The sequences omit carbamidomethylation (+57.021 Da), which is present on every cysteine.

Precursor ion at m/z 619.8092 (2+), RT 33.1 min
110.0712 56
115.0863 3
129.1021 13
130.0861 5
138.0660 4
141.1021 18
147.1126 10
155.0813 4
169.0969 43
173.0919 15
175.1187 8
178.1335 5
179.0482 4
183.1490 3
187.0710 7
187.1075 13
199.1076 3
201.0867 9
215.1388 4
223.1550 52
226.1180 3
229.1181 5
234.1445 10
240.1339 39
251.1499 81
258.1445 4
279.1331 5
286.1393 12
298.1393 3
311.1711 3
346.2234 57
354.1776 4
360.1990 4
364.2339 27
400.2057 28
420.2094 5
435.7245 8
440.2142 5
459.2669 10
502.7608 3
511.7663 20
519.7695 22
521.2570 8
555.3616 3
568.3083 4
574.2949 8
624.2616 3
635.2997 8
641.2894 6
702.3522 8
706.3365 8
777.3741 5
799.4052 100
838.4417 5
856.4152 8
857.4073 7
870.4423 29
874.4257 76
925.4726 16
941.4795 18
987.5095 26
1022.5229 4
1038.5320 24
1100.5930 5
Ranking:
- AEPAAPQDVANR - very strong, 99%
Mods: none
Chemical formula: C51H83N17O19
Monoisotopic mass: 1237.6051 Da
Precursor error: -1.0 ppm
Share of listed intensity explained: 34%
Protein match: Protein kinase C alpha type (PRKCA, P04409)
Measured neutral mass: 1237.604 Da
Cleavage: one end was not made by the enzyme
Marked peaks:
173.0919 a2
175.1187 y1
201.0867 b2
240.1339 internal-PAA
286.1393 internal-DVA
298.1393 b3
360.1990 y3
400.2057 y7²⁺
435.7245 y8²⁺
440.2142 b5
459.2669 y4
519.7695 y10²⁺
574.2949 y5
702.3522 y6
799.4052 y7
870.4423 y8
941.4795 y9
1038.5320 y10

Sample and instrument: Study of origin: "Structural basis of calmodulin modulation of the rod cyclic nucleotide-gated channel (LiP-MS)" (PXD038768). Derived from Bos taurus. Protein digestion was performed with trypsin. Measured on Orbitrap Exploris 480 (HCD).